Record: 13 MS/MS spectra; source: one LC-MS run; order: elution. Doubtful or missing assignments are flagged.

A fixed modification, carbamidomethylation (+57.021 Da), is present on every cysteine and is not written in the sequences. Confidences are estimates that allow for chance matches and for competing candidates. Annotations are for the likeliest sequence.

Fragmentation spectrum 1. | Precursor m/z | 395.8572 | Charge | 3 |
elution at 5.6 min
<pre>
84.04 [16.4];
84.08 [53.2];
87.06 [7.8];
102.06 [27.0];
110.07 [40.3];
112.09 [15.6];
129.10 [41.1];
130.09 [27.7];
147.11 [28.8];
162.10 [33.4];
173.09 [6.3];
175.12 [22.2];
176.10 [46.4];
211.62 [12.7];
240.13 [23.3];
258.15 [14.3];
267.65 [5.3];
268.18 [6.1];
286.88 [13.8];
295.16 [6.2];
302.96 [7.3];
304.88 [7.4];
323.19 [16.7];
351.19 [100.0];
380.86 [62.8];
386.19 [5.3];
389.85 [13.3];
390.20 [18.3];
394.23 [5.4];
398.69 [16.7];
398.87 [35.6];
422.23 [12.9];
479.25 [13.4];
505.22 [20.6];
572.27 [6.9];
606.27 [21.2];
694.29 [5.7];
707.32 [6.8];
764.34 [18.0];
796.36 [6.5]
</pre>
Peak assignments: [(84.04, "E-18 immonium"), (84.08, "K-17 immonium"), (87.06, "N immonium"), (102.06, "E immonium"), (110.07, "H immonium"), (112.09, "R-17 immonium"), (129.10, "y1-18"), (130.09, "y1-17"), (147.11, "y1"), (176.10, "b3(2+)"), (211.62, "b4(2+)"), (240.13, "b5(2+)"), (258.15, "y2-18"), (323.19, "a3"), (351.19, "b3"), (389.85, "precursor-18(3+)"), (390.20, "y3"), (394.23, "a4"), (398.69, "b8(2+)"), (422.23, "b4"), (479.25, "b5"), (505.22, "y4"), (606.27, "y5"), (707.32, "y6"), (764.34, "y7"), (796.36, "b8")]
Suggested sequence: RGHAGTTDNEK (99%)

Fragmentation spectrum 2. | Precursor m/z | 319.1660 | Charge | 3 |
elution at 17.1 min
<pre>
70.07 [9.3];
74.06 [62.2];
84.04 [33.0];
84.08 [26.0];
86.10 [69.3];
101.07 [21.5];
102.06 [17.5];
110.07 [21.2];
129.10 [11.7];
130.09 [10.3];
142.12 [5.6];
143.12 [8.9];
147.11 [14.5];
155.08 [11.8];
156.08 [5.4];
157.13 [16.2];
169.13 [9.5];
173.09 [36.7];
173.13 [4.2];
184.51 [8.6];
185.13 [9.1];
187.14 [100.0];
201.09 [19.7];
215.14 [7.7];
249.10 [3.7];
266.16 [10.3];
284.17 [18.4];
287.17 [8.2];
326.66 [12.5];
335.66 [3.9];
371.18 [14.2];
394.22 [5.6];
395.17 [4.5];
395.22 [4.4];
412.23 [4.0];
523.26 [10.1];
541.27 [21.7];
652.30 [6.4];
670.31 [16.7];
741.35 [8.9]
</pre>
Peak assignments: [(74.06, "y1(2+)"), (84.04, "E-18 immonium"), (84.08, "K-17 immonium"), (86.10, "L/I immonium"), (101.07, "Q immonium"), (102.06, "E immonium"), (110.07, "H immonium"), (129.10, "y1-18"), (130.09, "y1-17"), (147.11, "y1"), (157.13, "int LA-28"), (173.09, "int AE-28"), (185.13, "int LA"), (187.14, "a2"), (201.09, "int AE"), (215.14, "b2"), (266.16, "y2-18"), (284.17, "y2"), (326.66, "y5-18(2+)"), (335.66, "y5(2+)"), (371.18, "y6(2+)"), (394.22, "y3-18"), (395.17, "int EQH"), (412.23, "y3"), (523.26, "y4-18"), (541.27, "y4"), (652.30, "y5-18"), (670.31, "y5"), (741.35, "y6")]
Suggested sequence: TLAEEQHK (99%)

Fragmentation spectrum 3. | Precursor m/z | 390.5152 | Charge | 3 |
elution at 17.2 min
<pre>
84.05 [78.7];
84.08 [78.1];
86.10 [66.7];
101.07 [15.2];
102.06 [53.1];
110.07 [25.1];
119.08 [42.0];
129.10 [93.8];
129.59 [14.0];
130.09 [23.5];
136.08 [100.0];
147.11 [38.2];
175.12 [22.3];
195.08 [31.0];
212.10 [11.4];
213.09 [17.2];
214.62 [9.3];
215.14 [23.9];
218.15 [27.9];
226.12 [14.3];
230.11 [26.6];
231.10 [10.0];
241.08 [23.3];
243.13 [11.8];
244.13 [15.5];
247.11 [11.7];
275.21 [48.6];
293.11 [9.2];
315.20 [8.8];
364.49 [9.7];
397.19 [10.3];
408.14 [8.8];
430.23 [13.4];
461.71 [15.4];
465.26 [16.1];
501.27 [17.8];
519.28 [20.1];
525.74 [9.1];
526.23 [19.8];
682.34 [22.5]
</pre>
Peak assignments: [(84.05, "E-18 immonium"), (84.08, "K-17 immonium"), (101.07, "Q immonium"), (102.06, "E immonium"), (129.10, "y1-18"), (129.59, "y2-17(2+)"), (130.09, "y1-17"), (136.08, "Y immonium"), (147.11, "y1"), (212.10, "b2-18"), (213.09, "b2-17"), (230.11, "b2"), (275.21, "y2"), (397.19, "y6-18(2+)"), (408.14, "int YED"), (461.71, "y7-18(2+)"), (501.27, "y4-18"), (519.28, "y4"), (525.74, "y8-18(2+)"), (526.23, "y8-17(2+)"), (682.34, "y5")]
Suggested sequence: TQEEYEDKK (99%)

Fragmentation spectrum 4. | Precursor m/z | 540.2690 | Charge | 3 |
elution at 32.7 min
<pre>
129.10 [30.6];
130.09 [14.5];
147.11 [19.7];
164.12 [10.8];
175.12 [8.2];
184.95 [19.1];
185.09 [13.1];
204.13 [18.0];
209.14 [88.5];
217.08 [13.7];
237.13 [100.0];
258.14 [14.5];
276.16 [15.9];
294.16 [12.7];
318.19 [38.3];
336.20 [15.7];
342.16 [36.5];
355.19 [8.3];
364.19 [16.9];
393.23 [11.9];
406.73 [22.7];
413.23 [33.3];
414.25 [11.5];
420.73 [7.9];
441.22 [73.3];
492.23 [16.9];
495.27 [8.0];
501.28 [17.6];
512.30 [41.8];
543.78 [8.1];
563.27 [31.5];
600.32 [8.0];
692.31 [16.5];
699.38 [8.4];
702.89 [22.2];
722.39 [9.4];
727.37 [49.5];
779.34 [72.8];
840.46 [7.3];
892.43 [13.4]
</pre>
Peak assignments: [(129.10, "y1-18"), (130.09, "y1-17"), (147.11, "y1"), (258.14, "y2-18"), (276.16, "y2"), (355.19, "b6-18(2+)"), (364.19, "b6(2+)"), (414.25, "b3"), (420.73, "b7(2+)"), (492.23, "y4"), (563.27, "y5"), (692.31, "y6"), (699.38, "a6"), (727.37, "b6"), (779.34, "y7"), (840.46, "b7"), (892.43, "y8")]
Suggested sequence: RKEPSEISEASEEK (99%)

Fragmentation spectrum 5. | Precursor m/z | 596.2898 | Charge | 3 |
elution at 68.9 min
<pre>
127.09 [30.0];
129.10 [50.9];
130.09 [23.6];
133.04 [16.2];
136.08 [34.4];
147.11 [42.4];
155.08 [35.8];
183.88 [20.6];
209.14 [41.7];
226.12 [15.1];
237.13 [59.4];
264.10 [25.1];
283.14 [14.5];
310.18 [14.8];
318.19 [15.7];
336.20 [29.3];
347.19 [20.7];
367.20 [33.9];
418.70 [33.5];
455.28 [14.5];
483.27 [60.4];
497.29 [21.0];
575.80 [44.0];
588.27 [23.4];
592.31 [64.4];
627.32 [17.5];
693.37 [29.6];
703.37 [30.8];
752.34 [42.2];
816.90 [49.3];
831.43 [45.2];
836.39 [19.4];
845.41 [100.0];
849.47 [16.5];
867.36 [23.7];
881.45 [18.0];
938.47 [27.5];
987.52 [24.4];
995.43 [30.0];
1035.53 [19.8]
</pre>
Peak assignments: [(127.09, "a2"), (129.10, "y1-18"), (130.09, "y1-17"), (133.04, "C(cam) immonium"), (136.08, "Y immonium"), (147.11, "y1"), (155.08, "b2"), (226.12, "int PQ"), (283.14, "int PQG"), (310.18, "y2"), (347.19, "b7(2+)"), (367.20, "y3"), (592.31, "y5"), (693.37, "b7"), (752.34, "y6"), (816.90, "y15(2+)"), (836.39, "y16-18(2+)"), (845.41, "y16(2+)"), (867.36, "y7"), (995.43, "y9"), (1035.53, "b11")]
Suggested sequence: PGPVRGEVGADCPQGYK (99%)

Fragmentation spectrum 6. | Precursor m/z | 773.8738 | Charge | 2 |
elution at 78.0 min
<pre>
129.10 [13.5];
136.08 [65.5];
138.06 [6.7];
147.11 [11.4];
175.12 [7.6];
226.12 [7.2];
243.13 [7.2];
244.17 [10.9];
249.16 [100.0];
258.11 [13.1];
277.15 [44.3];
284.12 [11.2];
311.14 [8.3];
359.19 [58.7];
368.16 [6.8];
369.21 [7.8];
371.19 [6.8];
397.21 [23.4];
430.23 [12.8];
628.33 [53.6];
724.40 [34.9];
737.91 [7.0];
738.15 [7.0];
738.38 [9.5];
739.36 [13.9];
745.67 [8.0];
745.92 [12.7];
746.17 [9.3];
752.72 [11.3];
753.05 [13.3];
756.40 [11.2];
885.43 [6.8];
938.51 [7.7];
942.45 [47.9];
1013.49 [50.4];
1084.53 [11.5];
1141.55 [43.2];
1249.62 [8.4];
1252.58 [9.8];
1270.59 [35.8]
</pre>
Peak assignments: [(129.10, "y1-18"), (136.08, "Y immonium"), (147.11, "y1"), (226.12, "int QP"), (243.13, "int LE"), (249.16, "a2"), (258.11, "int Q(+0.98)Q"), (277.15, "b2"), (284.12, "int APD"), (359.19, "y3"), (371.19, "int LEGA"), (430.23, "y4"), (628.33, "y6"), (738.38, "y7-18"), (739.36, "y7-17"), (885.43, "y8"), (942.45, "y9"), (1013.49, "y10"), (1084.53, "y11"), (1141.55, "y12"), (1252.58, "y13-18"), (1270.59, "y13")]
Suggested sequence: YLEGAAGQ(+0.98)QPTAPDK (95%)

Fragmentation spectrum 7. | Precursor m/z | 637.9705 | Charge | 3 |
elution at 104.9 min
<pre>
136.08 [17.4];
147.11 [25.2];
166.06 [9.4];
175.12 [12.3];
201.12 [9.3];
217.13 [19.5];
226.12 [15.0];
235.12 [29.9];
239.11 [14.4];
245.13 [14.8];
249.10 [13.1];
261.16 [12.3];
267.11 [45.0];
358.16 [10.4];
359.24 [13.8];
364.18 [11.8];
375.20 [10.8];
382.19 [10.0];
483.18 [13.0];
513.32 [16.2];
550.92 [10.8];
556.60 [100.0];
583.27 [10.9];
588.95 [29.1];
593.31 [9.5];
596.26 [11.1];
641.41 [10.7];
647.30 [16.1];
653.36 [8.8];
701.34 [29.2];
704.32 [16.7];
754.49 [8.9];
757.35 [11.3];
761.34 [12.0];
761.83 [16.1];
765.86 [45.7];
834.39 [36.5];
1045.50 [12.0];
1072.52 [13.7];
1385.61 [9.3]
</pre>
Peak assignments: [(147.11, "y1"), (217.13, "a2"), (245.13, "b2"), (261.16, "y2"), (364.18, "b3-18"), (375.20, "y3"), (382.19, "b3"), (483.18, "int HESE"), (556.60, "y13(3+)"), (588.95, "y14(3+)"), (593.31, "y9(2+)"), (701.34, "y11(2+)"), (757.35, "y12-17(2+)"), (765.86, "y12(2+)"), (834.39, "y13(2+)"), (1072.52, "y8")]
Suggested sequence: FPHESELPREWENNK (99%)

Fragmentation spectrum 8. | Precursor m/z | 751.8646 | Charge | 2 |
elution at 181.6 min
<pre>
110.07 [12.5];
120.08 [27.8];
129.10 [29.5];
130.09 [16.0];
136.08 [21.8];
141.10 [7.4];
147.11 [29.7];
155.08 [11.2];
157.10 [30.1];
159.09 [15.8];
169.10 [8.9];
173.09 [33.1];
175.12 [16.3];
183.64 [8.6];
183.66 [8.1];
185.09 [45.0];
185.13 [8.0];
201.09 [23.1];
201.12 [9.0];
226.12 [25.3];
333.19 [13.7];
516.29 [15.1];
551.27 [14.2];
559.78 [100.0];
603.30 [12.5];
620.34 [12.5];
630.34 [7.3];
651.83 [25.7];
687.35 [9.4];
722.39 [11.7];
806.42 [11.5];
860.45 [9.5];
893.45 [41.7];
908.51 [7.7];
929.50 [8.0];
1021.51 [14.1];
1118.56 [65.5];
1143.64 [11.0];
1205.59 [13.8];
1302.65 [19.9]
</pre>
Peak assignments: [(129.10, "y1-18"), (130.09, "y1-17"), (147.11, "y1"), (157.10, "int PS-28"), (159.09, "W immonium"), (173.09, "a2"), (185.09, "int PS"), (201.09, "b2"), (201.12, "int SL"), (226.12, "int PQ"), (333.19, "y2"), (551.27, "y9-17(2+)"), (559.78, "y9(2+)"), (603.30, "y10(2+)"), (620.34, "y5"), (651.83, "y11(2+)"), (806.42, "y6"), (893.45, "y7"), (1021.51, "y8"), (1118.56, "y9"), (1205.59, "y10"), (1302.65, "y11")]
Suggested sequence: AEPSPQSWSSLWK (99%)

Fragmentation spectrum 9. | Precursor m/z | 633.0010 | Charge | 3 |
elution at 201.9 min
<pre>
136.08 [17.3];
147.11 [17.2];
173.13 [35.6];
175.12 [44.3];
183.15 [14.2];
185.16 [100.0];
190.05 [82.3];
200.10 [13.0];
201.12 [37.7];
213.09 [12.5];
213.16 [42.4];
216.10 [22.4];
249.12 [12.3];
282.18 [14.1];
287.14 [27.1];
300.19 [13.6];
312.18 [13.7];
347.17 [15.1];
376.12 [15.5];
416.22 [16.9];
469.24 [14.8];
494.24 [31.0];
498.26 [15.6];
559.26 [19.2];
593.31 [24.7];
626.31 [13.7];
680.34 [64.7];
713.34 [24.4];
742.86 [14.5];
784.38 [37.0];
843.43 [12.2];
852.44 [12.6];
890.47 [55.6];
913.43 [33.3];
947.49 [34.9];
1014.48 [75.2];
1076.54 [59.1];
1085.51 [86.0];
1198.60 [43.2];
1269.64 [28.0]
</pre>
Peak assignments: [(173.13, "int LS-28"), (175.12, "y1"), (185.16, "a2"), (200.10, "int QA"), (201.12, "int LS"), (213.16, "b2"), (216.10, "int SQ"), (282.18, "b3-18"), (287.14, "int SQA"), (300.19, "b3"), (312.18, "y2"), (498.26, "y3"), (626.31, "y4"), (742.86, "y13(2+)"), (784.38, "y6"), (913.43, "y7"), (1014.48, "y8"), (1085.51, "y9"), (1198.60, "y10"), (1269.64, "y11")]
Suggested sequence: VLSLSQALATEASQWHR (99%)

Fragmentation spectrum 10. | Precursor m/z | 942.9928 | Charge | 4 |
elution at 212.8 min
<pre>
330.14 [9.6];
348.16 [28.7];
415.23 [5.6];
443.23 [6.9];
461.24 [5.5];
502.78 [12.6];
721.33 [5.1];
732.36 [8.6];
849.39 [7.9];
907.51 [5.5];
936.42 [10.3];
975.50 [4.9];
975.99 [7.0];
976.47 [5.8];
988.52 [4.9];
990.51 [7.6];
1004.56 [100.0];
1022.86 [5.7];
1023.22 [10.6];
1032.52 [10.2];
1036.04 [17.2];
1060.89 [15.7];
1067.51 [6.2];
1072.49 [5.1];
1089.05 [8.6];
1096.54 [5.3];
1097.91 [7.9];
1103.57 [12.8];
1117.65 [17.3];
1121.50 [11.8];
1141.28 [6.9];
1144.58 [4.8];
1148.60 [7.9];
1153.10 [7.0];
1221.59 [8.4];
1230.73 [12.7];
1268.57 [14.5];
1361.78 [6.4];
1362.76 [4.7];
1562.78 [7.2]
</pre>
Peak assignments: [(330.14, "b3-18"), (348.16, "b3"), (443.23, "b4-18"), (461.24, "b4"), (502.78, "y9(2+)"), (907.51, "y8"), (976.47, "b9"), (1004.56, "y9"), (1036.04, "y19(2+)"), (1060.89, "y29(3+)"), (1103.57, "y30(3+)"), (1117.65, "y10"), (1141.28, "y31(3+)"), (1148.60, "y21(2+)"), (1230.73, "y11"), (1361.78, "y12")]
Suggested sequence: EAFLQNSSVLDRLPQPAESSTHMLLPGPLHSLQR (90%)

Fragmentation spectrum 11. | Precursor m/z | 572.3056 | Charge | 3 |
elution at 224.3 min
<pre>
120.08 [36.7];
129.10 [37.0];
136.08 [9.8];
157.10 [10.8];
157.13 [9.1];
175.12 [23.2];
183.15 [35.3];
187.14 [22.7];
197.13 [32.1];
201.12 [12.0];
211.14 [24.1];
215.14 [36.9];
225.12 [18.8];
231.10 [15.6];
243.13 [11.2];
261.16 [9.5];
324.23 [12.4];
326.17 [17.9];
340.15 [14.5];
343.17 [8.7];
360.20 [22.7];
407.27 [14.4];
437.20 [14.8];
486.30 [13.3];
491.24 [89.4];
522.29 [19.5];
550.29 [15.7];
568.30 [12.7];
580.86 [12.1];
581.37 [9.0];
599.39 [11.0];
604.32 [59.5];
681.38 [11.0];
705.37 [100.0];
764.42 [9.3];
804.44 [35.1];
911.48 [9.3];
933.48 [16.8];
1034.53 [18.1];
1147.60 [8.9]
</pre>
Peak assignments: [(175.12, "y1"), (183.15, "int PI-28"), (201.12, "int VT"), (211.14, "int PI"), (215.14, "a2"), (225.12, "b2-18"), (231.10, "int TE"), (243.13, "b2"), (324.23, "int PIL"), (326.17, "int LDP"), (340.15, "b3-18"), (343.17, "y3-17"), (360.20, "y3"), (437.20, "b4-18"), (491.24, "y4"), (550.29, "b5-18"), (568.30, "b5"), (604.32, "y5"), (681.38, "b6"), (705.37, "y6"), (764.42, "b7-18"), (804.44, "y7"), (911.48, "b8"), (933.48, "y8"), (1034.53, "y9")]
Suggested sequence: ELDPILTEVTLMNAR (99%)

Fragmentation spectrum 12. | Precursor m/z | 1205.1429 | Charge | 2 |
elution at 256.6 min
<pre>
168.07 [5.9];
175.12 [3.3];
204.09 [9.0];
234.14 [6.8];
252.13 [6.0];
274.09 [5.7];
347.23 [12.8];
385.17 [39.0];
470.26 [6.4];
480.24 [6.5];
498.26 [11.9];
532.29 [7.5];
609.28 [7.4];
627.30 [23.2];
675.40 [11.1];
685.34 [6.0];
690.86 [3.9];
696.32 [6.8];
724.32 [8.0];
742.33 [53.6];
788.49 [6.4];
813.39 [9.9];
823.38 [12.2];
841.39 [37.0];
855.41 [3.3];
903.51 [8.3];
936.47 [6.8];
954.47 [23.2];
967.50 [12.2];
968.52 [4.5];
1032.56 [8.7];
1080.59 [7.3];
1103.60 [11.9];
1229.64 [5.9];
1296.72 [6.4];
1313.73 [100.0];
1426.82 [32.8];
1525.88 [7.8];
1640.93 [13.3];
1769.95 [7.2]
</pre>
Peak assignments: [(234.14, "y2"), (347.23, "y3"), (385.17, "int PTAD"), (498.26, "int PTADL"), (627.30, "int PTADLE"), (675.40, "y6"), (788.49, "y7"), (903.51, "y8"), (1032.56, "y9"), (1103.60, "y10"), (1296.72, "y12-17"), (1313.73, "y12"), (1426.82, "y13"), (1525.88, "y14"), (1640.93, "y15"), (1769.95, "y16")]
Suggested sequence: (+43.01)-VPTADLEDVLPLAEDITNILSK (99%)

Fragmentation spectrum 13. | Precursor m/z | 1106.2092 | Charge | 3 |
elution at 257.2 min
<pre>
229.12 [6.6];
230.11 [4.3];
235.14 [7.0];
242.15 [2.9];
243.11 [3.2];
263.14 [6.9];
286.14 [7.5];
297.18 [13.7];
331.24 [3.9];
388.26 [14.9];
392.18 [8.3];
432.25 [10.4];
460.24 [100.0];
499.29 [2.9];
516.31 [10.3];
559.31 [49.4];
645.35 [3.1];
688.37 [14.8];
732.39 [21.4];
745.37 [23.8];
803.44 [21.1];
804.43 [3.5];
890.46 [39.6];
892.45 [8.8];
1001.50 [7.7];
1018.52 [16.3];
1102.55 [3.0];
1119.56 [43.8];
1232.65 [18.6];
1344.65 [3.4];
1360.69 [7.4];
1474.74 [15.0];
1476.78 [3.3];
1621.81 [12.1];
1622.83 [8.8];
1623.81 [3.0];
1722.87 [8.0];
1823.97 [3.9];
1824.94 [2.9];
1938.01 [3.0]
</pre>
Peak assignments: [(229.12, "int VE"), (230.11, "int TQ"), (235.14, "int YV-28"), (242.15, "int QL"), (243.11, "int NQ"), (263.14, "int YV"), (286.14, "int VEG"), (331.24, "y3"), (388.26, "y4"), (392.18, "int YVE"), (499.29, "y5-17"), (516.31, "y5"), (645.35, "y6"), (732.39, "y7"), (803.44, "y8"), (890.46, "y9"), (1001.50, "y10-17"), (1018.52, "y10"), (1102.55, "y11-17"), (1119.56, "y11"), (1232.65, "y12"), (1360.69, "y13"), (1474.74, "y14"), (1621.81, "y15"), (1722.87, "y16")]
Suggested sequence: LLAYVEGFQEDLN(+0.98)TTFNQLTQSASEQGLAK (50%) / LLAYVEGFQ(+0.98)EDLNTTFNQLTQSASEQGLAK (35%)

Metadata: Material from Homo sapiens was analysed. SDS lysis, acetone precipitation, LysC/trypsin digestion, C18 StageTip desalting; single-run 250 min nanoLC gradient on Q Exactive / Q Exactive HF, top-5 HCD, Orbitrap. Sample details: material: high-grade serous ovarian tumour tissue; clinical group: high-grade serous ovarian cancer. The digestion used trypsin. Precursor fragmentation: HCD.